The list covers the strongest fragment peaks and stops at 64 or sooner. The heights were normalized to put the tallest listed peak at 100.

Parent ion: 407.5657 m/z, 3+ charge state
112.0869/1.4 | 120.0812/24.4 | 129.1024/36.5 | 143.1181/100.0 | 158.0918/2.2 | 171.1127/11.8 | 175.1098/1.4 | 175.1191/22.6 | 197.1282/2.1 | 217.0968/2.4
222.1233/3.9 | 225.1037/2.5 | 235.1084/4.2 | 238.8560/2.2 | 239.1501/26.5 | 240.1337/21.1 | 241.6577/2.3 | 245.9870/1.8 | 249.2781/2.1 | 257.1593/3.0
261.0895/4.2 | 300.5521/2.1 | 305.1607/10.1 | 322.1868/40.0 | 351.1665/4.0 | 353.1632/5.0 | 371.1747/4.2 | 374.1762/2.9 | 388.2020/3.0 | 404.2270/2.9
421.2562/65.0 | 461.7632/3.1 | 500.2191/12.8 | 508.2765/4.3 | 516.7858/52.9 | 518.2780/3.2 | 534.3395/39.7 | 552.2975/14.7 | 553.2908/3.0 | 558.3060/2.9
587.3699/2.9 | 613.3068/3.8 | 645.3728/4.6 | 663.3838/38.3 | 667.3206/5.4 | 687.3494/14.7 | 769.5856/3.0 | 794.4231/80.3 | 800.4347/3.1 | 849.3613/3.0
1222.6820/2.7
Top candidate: GIQKMEIVFR
Assignment confidence: 99%
Chemical formula: C55H93N15O14S
Error: +0.5 ppm
Bonds covered: 8 of 9
Protein's organism: Homo sapiens
Residues whose order the peaks leave open: G1-I2
Assigned peaks: 143.1181 -> a2; 794.4231 -> y6; 421.2562 -> y3; 516.7858 -> y8-H2O^2; 322.1868 -> y2; 534.3395 -> y4; 663.3838 -> y5; 120.0812 -> immonium F; 175.1191 -> y1; 687.3494 -> b6; 171.1127 -> b2; 305.1607 -> y2-NH3; 645.3728 -> y5-H2O; 261.0895 -> int. ME; 800.4347 -> b7; 461.7632 -> y7^2; 388.2020 -> int. QKM; 257.1593 -> int. QK; 374.1762 -> int. MEI; 404.2270 -> y3-NH3; 558.3060 -> b5; 158.0918 -> y1-NH3; 112.0869 -> immonium R-NH3

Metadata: Sample: Homo sapiens. The digest was prepared with trypsin. Note that fragmentation was by HCD.